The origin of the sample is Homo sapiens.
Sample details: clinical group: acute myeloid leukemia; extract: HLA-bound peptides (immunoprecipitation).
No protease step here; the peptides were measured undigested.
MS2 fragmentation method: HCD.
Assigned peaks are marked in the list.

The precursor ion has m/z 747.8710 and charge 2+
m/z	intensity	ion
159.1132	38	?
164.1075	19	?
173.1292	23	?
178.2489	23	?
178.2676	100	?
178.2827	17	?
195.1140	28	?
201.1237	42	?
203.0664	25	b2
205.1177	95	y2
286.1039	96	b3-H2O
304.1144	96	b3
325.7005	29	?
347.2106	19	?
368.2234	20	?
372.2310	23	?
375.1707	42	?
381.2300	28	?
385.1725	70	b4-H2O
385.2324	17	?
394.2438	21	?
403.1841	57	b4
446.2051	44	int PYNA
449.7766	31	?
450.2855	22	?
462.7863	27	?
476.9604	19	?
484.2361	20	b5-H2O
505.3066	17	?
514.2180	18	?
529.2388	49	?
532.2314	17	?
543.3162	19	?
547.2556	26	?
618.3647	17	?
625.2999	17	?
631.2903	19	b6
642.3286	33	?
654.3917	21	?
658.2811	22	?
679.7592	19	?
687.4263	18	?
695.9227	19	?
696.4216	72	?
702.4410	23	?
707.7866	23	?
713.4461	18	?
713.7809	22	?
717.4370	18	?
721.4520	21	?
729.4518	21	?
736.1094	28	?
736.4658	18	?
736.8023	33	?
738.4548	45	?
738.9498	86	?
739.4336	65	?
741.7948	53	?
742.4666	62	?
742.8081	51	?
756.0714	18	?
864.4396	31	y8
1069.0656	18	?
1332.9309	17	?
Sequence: SDTVVEPYNATLSV
Probability correct: 90%
Modifications: none
Calculated monoisotopic mass: 1493.7250 Da
Error: +1.7 ppm
Intensity explained: 25%
Bonds covered: 5 of 13
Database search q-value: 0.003